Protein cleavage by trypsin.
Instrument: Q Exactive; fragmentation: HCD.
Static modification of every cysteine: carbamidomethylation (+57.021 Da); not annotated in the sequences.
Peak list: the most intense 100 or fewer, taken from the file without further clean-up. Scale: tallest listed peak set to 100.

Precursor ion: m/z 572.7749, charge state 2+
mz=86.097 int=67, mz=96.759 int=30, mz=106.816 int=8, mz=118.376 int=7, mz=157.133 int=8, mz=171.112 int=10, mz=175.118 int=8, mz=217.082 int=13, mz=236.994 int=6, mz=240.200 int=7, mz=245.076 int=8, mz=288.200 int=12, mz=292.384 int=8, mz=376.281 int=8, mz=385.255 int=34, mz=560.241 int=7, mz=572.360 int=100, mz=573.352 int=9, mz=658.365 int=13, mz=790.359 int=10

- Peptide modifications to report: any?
  No modifications to list.

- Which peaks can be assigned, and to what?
  y1 at 175.118 | y2 at 288.200 | y3 at 385.255 | y5 at 658.365 | b2 at 245.076 | a2 at 217.082 | imm. L/I at 86.097

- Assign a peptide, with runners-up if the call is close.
  1. DENGACIPLR (prob. 99%)

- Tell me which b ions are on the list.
  b2.

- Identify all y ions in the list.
  y1, y2, y3 and y5.

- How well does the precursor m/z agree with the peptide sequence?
  The m/z should be 572.7744 in theory, so the error is +0.9 ppm.